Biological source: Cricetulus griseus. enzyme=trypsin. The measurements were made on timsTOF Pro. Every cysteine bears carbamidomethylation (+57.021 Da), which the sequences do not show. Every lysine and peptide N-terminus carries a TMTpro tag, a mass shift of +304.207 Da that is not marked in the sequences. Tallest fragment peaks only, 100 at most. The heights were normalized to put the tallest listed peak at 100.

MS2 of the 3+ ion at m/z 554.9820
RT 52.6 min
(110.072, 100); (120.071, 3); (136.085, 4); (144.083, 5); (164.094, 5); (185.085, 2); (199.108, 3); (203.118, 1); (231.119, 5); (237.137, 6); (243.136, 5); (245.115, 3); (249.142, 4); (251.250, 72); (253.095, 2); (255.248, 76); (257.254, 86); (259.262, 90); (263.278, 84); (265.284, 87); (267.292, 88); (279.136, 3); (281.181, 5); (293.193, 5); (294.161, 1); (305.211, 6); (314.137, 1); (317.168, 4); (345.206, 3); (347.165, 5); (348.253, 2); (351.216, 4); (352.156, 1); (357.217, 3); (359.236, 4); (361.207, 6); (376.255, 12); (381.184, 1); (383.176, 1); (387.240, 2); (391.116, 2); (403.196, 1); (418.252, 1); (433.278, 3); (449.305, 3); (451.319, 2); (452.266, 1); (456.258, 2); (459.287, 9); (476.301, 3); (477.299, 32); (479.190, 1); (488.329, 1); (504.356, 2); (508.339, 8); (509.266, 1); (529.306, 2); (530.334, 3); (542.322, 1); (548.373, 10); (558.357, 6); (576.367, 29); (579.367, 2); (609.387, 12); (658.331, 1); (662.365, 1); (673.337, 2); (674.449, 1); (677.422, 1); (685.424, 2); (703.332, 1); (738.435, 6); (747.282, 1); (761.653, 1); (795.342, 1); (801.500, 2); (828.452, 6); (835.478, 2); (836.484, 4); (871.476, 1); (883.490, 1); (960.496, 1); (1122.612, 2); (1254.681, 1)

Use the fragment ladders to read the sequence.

Charge 3+ and m/z 554.9820 put the neutral mass of the precursor at 1661.924 Da.

y series | from C-terminus | start H2O + H+ (19.018):
y1 451.319: +432.301 = K(+304.21)
y2 508.339: +57.020 = G
y3 609.387: +101.048 = T
y4 738.435: +129.048 = E
y5 835.478: +97.043 = P
MH+ - last y ion: 827.45 = residues not identified by this step

b series, N-terminal end first, starting from the mass of a proton (1.007):
b1 376.255: +375.248 = A with the terminal +304.21
b2 477.299: +101.044 = T
b3 576.367: +99.068 = V
b5 828.452: +252.085 = a gap consistent with D + H

That gives ATV[252.085 Da]PETGK; these steps do not settle the rest.

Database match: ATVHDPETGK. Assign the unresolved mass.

252.085 = HD (calculated 252.086)
The peptide's calculated mass is 1661.923 Da.

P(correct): 99%
Peaks accounted for: {"imm H": 110.072, "a1": 348.253, "b4^2": 357.217, "y4-17^2": 361.207, "b1": 376.255, "y5^2": 418.252, "a2": 449.305, "y1": 451.319, "b2-18": 459.287, "b2": 477.299, "internal HDPE": 479.190, "y2": 508.339, "a3": 548.373, "b3-18": 558.357, "b3": 576.367, "y3": 609.387, "y4": 738.435, "b5": 828.452, "y5": 835.478}